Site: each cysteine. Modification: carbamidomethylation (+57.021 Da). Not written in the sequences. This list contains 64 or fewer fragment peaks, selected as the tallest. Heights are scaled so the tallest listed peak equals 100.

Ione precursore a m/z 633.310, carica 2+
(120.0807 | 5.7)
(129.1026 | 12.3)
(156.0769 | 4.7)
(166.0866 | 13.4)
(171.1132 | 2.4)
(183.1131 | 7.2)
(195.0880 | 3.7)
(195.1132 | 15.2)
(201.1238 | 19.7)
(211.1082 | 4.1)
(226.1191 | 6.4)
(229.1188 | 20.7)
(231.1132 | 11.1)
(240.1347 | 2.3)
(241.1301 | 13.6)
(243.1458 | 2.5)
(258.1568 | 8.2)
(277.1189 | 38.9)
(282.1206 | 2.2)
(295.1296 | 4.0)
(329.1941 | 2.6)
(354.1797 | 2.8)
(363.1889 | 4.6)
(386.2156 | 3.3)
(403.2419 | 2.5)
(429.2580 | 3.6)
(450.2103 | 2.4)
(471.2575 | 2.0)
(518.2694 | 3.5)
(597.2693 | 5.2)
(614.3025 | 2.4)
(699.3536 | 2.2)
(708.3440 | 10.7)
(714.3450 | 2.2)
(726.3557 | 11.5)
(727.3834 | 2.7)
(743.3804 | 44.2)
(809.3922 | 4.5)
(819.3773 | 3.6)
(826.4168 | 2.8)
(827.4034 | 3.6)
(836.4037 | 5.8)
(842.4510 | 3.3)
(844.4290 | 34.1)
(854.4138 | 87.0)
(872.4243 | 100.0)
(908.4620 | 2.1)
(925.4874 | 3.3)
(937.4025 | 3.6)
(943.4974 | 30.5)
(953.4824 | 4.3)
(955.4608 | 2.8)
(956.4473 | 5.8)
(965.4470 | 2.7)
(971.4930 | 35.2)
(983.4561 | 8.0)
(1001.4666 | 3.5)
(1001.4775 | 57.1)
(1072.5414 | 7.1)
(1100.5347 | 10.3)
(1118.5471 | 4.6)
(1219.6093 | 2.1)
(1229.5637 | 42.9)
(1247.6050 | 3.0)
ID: TRAGDNKEVEF - 99%
Mods: none
Chemical formula: C53H84N16O20
Monoisotopic mass: 1264.6048 Da
Matched intensity: 66%
Protein match: Probable voltage-dependent anion-selective channel (vdac-1, Q21752)
Specificity: one end was not made by the enzyme
Residues the ladder does not order: T1-R2, D5-K7
Fragment annotation:
120.0807 immonium F
166.0866 y1+
201.1238 int(EV-CO)
211.1082 int(EV-H2O)
229.1188 int(EV)
241.1301 b2-NH3+
243.1458 int(NK)
258.1568 b2+
277.1189 y2-H2O+
295.1296 y2+
329.1941 b3+
363.1889 b7-H2O++
386.2156 b4+
471.2575 int(NKEV)
597.2693 b6-H2O+
726.3557 b7-NH3+
743.3804 b7+
844.4290 a8+
854.4138 b8-H2O+
872.4243 b8+
943.4974 a9+
953.4824 b9-H2O+
971.4930 b9+
1072.5414 a10+
1100.5347 b10+

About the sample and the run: Origin (species): Caenorhabditis elegans. Conditions of this sample: strain: syp-4::ha(ie29); gfp::cosa-1(meIs8); genotype: HA-tagged SYP-4, GFP-tagged COSA-1; material: meiotic nuclei from germline; time: young adult (48 hours after L1); medium: peptone-enriched nematode growth medium with E. coli OP50; treatment: bait: anti-HA antibody (SYP-4::HA); extract: anti-HA immunoprecipitation, in-gel digestion. Peptides were generated by digestion with chymotrypsin.